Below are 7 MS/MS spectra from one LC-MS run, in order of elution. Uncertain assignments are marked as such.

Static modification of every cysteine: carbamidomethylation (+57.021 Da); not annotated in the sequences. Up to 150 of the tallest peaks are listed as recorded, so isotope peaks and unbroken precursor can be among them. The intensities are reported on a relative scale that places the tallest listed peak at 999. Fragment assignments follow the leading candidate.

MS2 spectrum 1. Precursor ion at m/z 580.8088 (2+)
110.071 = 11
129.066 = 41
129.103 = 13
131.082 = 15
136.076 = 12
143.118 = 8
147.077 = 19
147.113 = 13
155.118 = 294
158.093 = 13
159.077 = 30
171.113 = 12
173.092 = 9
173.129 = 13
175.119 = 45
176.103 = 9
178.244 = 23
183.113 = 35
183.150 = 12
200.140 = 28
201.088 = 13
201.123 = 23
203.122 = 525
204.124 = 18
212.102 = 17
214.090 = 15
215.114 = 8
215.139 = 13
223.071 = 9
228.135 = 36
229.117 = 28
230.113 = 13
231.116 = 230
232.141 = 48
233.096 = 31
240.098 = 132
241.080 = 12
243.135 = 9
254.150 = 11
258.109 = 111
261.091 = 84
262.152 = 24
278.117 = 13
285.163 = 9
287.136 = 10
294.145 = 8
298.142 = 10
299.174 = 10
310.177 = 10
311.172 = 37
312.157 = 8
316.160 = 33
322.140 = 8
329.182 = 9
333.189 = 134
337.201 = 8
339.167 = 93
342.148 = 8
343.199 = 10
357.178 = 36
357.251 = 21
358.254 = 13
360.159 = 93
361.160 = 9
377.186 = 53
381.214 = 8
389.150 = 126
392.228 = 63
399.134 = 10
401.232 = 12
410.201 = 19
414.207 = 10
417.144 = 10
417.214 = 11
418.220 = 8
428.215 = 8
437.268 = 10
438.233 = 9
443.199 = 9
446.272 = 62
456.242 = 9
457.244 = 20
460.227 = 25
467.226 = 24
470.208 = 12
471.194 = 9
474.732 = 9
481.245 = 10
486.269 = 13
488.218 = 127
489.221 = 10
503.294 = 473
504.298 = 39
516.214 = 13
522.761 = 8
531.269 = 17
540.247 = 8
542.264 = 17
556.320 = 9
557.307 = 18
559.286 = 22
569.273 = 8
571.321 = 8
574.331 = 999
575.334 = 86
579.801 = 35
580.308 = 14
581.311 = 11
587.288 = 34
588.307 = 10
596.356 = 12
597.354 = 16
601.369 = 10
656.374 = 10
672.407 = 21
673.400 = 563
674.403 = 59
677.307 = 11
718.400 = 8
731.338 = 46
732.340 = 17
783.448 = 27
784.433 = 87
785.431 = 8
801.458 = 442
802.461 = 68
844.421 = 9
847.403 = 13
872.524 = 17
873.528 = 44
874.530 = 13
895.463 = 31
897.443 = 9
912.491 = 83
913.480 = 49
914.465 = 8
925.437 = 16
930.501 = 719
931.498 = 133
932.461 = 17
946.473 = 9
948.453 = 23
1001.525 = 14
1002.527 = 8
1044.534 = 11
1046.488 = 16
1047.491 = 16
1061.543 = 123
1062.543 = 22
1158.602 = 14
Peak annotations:
129.066,int AG
131.082,int TG-CO
143.118,int VA-CO
158.093,y1-NH3
159.077,int TG
171.113,int VA
175.119,y1
200.140,int QV-CO
203.122,a2
204.124,a2+i
215.114,y2-NH3
215.139,int LT
228.135,int QV
230.113,int EQ-CO
231.116,b2
232.141,y2
233.096,int ME-CO
240.098,int EQ-H2O
258.109,int EQ
261.091,int ME
299.174,int QVA
316.160,y3-NH3
329.182,int GLTG
333.189,y3
337.201,y7^2
339.167,int EQV-H2O
342.148,b3-H2O
343.199,int AGLT
357.178,int EQV
360.159,b3
361.160,b3+i
389.150,int MEQ
392.228,y8-H2O^2
401.232,y8^2
428.215,int EQVA
446.272,y4
457.244,y9-NH3^2
470.208,b4-H2O
471.194,b4-NH3
486.269,y5-NH3
488.218,b4
489.221,b4+i
503.294,y5
504.298,y5+i
522.761,y10-NH3^2
556.320,y6-H2O
557.307,y6-NH3
569.273,b5-H2O
574.331,y6
575.334,y6+i
587.288,b5
656.374,y7-NH3
673.400,y7
674.403,y7+i
783.448,y8-H2O
784.433,y8-NH3
785.431,y8-NH3+i
801.458,y8
802.461,y8+i
912.491,y9-H2O
913.480,y9-NH3
930.501,y9
931.498,y9+i
1061.543,y10
1062.543,y10+i
Interpretation: VMEQVAGLTGR (secure)

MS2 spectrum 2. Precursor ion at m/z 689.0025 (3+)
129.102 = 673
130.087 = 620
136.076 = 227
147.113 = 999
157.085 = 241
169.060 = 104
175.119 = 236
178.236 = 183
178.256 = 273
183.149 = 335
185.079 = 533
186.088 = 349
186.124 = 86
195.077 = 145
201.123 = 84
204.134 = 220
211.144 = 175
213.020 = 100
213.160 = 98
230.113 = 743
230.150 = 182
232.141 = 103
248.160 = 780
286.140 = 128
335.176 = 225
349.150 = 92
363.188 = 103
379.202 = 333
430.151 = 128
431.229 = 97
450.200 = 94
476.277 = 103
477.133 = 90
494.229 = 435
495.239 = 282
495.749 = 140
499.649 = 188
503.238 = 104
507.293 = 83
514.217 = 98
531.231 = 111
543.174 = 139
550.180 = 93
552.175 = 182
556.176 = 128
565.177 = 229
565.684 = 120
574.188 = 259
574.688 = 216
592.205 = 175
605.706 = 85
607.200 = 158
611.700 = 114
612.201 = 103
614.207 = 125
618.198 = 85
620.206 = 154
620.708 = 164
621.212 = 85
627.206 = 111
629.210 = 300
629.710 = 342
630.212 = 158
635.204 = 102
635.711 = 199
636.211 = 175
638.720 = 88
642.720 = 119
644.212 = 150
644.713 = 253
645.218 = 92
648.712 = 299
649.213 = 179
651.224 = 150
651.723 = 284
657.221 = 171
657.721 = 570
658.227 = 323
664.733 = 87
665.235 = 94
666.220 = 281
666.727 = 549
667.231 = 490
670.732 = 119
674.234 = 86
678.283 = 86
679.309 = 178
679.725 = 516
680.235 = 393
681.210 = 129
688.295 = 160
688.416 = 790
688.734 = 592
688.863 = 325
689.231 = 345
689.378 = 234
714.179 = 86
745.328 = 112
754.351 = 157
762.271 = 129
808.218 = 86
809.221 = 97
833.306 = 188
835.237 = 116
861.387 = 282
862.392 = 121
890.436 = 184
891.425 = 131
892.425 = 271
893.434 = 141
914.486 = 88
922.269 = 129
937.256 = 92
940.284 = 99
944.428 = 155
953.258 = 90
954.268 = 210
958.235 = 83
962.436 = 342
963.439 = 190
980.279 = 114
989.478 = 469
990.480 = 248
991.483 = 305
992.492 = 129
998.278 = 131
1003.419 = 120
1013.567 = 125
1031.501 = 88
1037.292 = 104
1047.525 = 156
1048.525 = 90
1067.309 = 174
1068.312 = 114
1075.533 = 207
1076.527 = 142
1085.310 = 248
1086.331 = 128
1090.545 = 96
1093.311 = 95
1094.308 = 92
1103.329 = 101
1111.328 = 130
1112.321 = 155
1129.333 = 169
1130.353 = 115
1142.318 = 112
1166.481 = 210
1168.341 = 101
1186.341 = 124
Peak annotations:
129.102,y1-H2O
130.087,y1-NH3
136.076,Y immonium
147.113,y1
363.188,y3
476.277,y4
495.239,y9^2
861.387,b8
862.392,b8+i
892.425,y8
893.434,y8+i
944.428,b9-H2O
962.436,b9
963.439,b9+i
989.478,y9
990.480,y9+i
991.483,y9+2i
992.492,y9+3i
1047.525,a10
1048.525,a10+i
1075.533,b10
1076.527,b10+i
Interpretation: SGQYRPGDTLPSEAELSEK at M+1 (probable)

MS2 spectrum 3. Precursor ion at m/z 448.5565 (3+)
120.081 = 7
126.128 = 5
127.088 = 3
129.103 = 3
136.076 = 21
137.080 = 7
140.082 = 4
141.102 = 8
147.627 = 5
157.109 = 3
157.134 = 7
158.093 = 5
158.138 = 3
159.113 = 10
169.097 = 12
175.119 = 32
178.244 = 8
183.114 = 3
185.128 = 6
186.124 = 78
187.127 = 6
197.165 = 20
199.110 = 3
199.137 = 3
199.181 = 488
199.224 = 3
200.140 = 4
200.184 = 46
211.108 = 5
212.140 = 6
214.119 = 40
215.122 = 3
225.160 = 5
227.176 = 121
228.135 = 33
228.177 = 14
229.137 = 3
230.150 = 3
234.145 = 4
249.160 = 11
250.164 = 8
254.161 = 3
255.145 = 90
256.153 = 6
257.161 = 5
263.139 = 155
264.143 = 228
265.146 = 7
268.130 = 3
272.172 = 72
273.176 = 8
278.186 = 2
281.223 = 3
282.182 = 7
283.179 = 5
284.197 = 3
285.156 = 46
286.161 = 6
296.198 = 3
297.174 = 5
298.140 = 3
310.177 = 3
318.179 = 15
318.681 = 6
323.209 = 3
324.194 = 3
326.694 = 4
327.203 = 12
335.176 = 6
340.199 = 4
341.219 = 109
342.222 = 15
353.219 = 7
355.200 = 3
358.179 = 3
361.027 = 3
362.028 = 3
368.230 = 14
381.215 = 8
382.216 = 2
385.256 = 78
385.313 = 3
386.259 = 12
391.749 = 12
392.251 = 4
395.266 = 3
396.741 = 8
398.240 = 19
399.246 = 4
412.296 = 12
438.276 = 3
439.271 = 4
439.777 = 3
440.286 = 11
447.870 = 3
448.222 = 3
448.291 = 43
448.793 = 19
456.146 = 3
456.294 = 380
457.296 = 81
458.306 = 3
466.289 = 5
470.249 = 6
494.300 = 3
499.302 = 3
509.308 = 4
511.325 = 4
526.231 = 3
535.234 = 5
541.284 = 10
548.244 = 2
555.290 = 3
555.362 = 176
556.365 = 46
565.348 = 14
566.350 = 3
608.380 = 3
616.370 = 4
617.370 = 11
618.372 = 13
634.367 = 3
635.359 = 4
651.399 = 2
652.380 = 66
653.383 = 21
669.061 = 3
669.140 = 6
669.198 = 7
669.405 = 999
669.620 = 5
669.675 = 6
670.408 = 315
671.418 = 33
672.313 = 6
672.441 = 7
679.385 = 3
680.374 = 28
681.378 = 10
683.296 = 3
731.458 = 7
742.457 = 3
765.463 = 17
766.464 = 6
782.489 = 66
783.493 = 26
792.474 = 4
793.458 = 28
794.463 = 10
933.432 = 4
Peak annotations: -
Interpretation: no confident match

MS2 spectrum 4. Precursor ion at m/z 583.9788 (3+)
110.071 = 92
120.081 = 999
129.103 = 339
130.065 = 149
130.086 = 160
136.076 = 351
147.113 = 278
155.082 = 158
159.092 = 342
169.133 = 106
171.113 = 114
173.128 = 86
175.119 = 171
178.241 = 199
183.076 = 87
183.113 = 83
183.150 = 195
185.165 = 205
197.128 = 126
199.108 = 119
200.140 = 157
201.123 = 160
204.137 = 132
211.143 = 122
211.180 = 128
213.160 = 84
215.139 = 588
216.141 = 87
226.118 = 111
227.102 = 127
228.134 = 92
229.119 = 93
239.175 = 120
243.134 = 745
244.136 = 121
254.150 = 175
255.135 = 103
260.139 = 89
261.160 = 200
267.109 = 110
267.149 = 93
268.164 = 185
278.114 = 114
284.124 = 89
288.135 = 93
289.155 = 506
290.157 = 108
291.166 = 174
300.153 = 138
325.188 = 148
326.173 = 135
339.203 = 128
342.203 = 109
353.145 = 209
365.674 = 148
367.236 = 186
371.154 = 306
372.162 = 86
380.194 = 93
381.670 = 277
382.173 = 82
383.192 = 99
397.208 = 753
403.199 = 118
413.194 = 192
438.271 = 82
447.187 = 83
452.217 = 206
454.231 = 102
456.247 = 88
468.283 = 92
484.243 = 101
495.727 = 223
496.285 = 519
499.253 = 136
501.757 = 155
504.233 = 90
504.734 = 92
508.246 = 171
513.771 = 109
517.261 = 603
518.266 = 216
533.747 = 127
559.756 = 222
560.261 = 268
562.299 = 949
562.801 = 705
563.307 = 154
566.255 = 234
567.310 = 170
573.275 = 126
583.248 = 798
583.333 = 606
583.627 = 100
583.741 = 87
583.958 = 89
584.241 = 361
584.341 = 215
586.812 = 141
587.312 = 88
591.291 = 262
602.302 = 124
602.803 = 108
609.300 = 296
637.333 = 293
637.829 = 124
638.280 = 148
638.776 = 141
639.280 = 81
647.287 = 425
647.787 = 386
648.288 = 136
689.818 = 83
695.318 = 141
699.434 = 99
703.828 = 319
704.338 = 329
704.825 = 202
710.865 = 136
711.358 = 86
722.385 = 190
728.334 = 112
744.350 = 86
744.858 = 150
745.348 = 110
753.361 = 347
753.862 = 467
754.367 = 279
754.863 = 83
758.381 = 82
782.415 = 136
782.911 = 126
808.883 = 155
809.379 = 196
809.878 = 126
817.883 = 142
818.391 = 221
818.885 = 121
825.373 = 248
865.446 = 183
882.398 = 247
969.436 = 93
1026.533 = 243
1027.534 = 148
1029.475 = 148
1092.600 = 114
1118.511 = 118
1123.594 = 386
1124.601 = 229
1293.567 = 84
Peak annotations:
159.092,W immonium
175.119,y1
260.139,a2
288.135,b2
456.247,y7-H2O^2
513.771,y8^2
562.299,y9^2
562.801,y9^2+i
563.307,y9^2+2i
699.434,y5
722.385,y13-H2O^2
1026.533,y8
1027.534,y8+i
1123.594,y9
1124.601,y9+i
Interpretation: WTGAPLPPDDKWPLR at M+1 (outside chance)

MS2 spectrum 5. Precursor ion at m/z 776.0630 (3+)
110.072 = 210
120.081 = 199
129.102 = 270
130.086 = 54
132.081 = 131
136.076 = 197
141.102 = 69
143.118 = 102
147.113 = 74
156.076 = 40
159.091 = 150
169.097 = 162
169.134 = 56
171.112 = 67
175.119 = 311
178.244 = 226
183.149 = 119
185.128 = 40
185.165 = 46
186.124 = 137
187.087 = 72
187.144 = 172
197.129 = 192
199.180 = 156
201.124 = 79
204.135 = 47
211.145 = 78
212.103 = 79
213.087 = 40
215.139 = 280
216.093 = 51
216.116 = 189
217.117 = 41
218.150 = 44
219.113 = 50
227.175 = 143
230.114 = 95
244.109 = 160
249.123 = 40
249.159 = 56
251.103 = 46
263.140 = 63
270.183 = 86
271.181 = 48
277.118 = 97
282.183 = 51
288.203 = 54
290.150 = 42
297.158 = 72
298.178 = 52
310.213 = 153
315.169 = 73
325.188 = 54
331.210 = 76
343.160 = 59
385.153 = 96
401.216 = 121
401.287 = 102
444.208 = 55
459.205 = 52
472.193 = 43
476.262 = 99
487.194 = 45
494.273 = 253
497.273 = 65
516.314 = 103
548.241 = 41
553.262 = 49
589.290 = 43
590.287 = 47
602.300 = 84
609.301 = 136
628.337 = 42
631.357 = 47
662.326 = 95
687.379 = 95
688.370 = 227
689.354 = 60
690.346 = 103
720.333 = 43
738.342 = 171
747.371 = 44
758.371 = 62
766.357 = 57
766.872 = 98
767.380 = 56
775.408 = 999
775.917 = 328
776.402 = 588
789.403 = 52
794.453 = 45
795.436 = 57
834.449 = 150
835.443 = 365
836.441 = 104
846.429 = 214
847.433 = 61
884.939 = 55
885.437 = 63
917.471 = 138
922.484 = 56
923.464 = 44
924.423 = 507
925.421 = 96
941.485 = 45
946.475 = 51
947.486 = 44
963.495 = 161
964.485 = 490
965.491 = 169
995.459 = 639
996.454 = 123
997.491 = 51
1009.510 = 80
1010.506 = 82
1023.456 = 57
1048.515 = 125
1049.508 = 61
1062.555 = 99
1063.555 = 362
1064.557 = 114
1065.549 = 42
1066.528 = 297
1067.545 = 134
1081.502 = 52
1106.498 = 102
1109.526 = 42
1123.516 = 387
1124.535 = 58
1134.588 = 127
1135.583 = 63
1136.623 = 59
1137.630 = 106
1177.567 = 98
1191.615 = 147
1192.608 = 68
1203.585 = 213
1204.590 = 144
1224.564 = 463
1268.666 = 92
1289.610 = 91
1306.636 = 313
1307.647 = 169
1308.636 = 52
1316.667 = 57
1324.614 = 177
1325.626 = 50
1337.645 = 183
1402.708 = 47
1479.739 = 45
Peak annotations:
110.072,H immonium
120.081,F immonium
136.076,Y immonium
169.097,b2-NH3
175.119,y1
186.124,b2
290.150,int AFA
297.158,b3-H2O
315.169,b3
444.208,b4
476.262,y4
602.300,y11^2
628.337,b6
662.326,y6
758.371,b7-NH3
766.872,b14-H2O^2
767.380,b14-H2O^2+i
846.429,b8
847.433,b8+i
884.939,y16^2
885.437,y16^2+i
922.484,y8
941.485,y17^2
997.491,y18-NH3^2
1009.510,b9
1010.506,b9+i
1048.515,y10-H2O
1066.528,y10
1134.588,y20^2
1203.585,y11
1204.590,y11+i
1316.667,b12
1479.739,y13
Interpretation: GKEEIAFAYLHGSFLGEGPFR at M+1 (secure)

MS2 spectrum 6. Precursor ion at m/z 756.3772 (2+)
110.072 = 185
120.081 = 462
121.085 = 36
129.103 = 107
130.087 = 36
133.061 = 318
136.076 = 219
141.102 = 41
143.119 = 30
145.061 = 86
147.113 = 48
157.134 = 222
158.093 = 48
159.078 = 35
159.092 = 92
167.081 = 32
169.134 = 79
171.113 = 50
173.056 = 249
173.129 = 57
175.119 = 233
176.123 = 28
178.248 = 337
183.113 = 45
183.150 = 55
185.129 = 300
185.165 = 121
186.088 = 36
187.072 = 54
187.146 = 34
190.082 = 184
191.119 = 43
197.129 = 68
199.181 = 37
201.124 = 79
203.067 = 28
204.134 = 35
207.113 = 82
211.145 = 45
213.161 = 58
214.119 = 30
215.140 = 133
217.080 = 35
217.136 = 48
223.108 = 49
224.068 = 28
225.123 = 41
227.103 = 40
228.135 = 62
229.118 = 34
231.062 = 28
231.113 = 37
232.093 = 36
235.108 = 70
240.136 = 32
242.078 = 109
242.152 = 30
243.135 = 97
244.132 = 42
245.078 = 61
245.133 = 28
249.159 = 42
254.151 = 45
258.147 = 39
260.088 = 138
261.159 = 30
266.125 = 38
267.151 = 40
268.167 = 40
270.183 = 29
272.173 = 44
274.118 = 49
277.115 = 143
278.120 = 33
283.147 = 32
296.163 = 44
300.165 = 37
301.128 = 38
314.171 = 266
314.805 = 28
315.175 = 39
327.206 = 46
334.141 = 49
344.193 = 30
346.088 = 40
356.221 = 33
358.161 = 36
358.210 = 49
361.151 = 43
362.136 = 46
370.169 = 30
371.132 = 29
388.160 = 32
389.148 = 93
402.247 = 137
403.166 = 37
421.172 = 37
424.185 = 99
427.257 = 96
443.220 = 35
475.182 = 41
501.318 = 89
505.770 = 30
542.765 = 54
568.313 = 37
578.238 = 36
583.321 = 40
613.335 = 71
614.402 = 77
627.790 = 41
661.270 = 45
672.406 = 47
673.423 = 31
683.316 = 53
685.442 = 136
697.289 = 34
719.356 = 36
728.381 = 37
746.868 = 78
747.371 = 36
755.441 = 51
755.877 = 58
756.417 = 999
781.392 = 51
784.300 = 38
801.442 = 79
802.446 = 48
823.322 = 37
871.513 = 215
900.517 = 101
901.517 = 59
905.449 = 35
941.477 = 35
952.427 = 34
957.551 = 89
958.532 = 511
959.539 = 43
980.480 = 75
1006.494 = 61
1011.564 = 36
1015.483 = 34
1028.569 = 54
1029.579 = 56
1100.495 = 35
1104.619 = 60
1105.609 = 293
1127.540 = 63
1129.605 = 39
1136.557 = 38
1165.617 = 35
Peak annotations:
120.081,F immonium
121.085,F immonium+i
145.061,a2
158.093,y1-NH3
173.056,b2
175.119,y1
176.123,y1+i
228.135,int VGA
232.093,a3
242.078,b3-H2O
260.088,b3
270.183,int LVG
327.206,int VGAV
389.148,b4-H2O
402.247,y4
421.172,int FSN(deam)A
501.318,y5
614.402,y6
685.442,y7
871.513,y9
958.532,y10
959.539,y10+i
1105.609,y11
Interpretation: DGSFFSN(deam)AALVGAVR (probable)

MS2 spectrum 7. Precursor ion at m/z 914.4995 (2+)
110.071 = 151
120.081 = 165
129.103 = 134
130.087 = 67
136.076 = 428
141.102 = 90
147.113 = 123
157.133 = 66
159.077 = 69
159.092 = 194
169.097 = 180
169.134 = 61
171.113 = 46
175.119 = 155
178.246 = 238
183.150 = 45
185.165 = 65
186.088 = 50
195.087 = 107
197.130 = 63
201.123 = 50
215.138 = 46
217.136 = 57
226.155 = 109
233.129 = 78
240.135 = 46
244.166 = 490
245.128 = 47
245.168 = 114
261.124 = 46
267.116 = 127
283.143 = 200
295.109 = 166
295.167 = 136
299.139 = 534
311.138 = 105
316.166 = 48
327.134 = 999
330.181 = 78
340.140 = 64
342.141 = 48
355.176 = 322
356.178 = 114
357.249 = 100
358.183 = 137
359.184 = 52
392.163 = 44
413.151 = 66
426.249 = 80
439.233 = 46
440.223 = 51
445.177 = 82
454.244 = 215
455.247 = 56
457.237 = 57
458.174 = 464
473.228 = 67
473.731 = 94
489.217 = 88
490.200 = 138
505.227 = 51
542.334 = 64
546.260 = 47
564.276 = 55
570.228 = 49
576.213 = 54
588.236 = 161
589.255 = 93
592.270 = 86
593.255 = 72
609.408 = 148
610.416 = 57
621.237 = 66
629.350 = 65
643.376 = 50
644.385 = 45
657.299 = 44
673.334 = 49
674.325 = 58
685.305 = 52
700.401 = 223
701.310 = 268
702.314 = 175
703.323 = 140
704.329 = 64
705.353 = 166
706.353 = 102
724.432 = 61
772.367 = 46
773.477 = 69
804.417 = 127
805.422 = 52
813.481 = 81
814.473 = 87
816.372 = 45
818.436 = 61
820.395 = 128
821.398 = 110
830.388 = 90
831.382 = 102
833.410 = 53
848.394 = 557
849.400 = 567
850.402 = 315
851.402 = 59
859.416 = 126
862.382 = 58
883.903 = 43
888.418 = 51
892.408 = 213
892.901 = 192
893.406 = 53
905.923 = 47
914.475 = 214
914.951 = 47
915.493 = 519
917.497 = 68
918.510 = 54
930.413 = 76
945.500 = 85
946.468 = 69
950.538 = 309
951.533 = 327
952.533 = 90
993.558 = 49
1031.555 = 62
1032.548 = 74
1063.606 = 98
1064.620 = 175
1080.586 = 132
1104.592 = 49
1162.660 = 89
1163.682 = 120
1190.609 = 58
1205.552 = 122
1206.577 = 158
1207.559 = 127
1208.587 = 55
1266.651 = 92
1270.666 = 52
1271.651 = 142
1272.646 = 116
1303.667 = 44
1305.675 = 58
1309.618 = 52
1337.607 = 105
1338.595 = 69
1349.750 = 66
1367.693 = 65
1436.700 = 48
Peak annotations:
110.071,H immonium
120.081,F immonium
129.103,y1-H2O
130.087,y1-NH3
136.076,Y immonium
147.113,y1
159.092,W immonium
283.143,a2
311.138,b2
609.408,y5
610.416,y5+i
724.432,y6
950.538,y8
951.533,y8+i
952.533,y8+2i
1063.606,y9
Interpretation: YFPAWVLPEDHLLVK at M+1 (favoured)

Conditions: Organism(s): Moorella thermoacetica ATCC 39073. Conditions of this sample: strain: ATCC 39073. Digestion protease: trypsin. Precursors were fragmented using HCD; instrument: Orbitrap Fusion Lumos.